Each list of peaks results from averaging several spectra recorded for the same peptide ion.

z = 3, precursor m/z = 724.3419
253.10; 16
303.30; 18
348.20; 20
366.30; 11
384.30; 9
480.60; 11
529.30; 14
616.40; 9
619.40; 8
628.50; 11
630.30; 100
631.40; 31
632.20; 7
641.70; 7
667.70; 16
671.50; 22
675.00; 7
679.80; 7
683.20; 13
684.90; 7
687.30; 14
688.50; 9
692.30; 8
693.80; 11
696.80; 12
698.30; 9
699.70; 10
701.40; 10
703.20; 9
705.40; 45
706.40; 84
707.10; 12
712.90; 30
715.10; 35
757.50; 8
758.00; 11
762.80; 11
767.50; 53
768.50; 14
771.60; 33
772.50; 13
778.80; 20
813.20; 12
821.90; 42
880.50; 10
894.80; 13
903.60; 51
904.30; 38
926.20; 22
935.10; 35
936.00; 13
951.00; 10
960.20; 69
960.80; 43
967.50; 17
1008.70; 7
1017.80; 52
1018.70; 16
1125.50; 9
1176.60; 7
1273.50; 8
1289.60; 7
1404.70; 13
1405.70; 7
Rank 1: HDLYSSANASSASLHPTEQR, probability 99%
PTMs: none | Monoisotopic mass: 2170.0039 Da | Explained intensity: 55% | Protein: Uncharacterized protein C3G9.05 (SPAC3G9.05, O42869) | Position in protein: 145-164
Peak annotations:
253.10; 16 <b2>
303.30; 18 <y2>
348.20; 20 <b3-H2O>
366.30; 11 <b3>
384.30; 9 <y6²⁺>
480.60; 11 <?>
529.30; 14 <b4>
616.40; 9 <b5>
619.40; 8 <?>
628.50; 11 <?>
630.30; 100 <y5>
631.40; 31 <y5 M+1>
632.20; 7 <?>
641.70; 7 <?>
667.70; 16 <?>
671.50; 22 <?>
675.00; 7 <?>
679.80; 7 <?>
683.20; 13 <?>
684.90; 7 <?>
687.30; 14 <?>
688.50; 9 <?>
692.30; 8 <?>
693.80; 11 <b14-H2O²⁺>
696.80; 12 <?>
698.30; 9 <?>
699.70; 10 <y13²⁺>
701.40; 10 <?>
703.20; 9 <b14²⁺ or b6>
705.40; 45 <?>
706.40; 84 <?>
707.10; 12 <?>
712.90; 30 <?>
715.10; 35 <?>
757.50; 8 <?>
758.00; 11 <?>
762.80; 11 <?>
767.50; 53 <y6>
768.50; 14 <y6 M+1>
771.60; 33 <b15²⁺>
772.50; 13 <?>
778.80; 20 <y15²⁺>
813.20; 12 <?>
821.90; 42 <y16²⁺>
880.50; 10 <y7>
894.80; 13 <?>
903.60; 51 <y17²⁺>
904.30; 38 <?>
926.20; 22 <?>
935.10; 35 <b18²⁺>
936.00; 13 <?>
951.00; 10 <y18-H2O²⁺>
960.20; 69 <y18²⁺>
960.80; 43 <?>
967.50; 17 <y8>
1008.70; 7 <y19-H2O²⁺>
1017.80; 52 <y19²⁺>
1018.70; 16 <?>
1125.50; 9 <y10>
1176.60; 7 <a12>
1273.50; 8 <b13-H2O>
1289.60; 7 <?>
1404.70; 13 <b14>
1405.70; 7 <b14 M+1>

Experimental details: The sample was taken from Schizosaccharomyces pombe. The fragmentation method was CID. Fragments were measured at unit resolution, so match them within 0.5 m/z.